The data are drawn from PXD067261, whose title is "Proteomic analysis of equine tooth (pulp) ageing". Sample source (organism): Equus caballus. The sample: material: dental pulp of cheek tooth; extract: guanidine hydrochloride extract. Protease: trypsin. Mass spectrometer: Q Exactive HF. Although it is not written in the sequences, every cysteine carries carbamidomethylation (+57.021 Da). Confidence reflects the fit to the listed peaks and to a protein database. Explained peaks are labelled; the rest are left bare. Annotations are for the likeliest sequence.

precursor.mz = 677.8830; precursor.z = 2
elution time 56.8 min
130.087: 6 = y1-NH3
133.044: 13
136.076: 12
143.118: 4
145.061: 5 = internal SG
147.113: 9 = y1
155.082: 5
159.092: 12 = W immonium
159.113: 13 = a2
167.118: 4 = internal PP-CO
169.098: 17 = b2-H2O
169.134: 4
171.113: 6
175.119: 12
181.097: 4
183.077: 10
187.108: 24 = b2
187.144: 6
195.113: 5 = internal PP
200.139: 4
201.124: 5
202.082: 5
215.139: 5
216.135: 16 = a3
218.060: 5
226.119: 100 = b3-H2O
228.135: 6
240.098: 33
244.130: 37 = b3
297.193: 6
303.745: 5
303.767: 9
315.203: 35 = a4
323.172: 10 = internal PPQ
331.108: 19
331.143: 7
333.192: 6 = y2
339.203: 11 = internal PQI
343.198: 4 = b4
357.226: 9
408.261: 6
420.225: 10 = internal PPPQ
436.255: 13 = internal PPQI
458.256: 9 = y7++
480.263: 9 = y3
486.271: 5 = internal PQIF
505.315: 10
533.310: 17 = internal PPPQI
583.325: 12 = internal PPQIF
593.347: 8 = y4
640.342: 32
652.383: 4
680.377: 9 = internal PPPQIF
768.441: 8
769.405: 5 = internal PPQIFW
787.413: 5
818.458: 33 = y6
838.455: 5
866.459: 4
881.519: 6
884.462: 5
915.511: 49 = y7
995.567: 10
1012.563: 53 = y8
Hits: {"VSGVPPPQIFWK": "confident, 99%"}
Chemical formula: C67H99N15O15
Calculated monoisotopic mass: 1353.7445 Da
Error: +5.1 ppm
Cleavages seen: 9 of 11
Protein: Palladin (PALLD, A0A3Q2HKA8)
Protein positions: 1323-1334
Protein's organism: Equus caballus
Stretches of unproven order: V1-S2, P7-Q8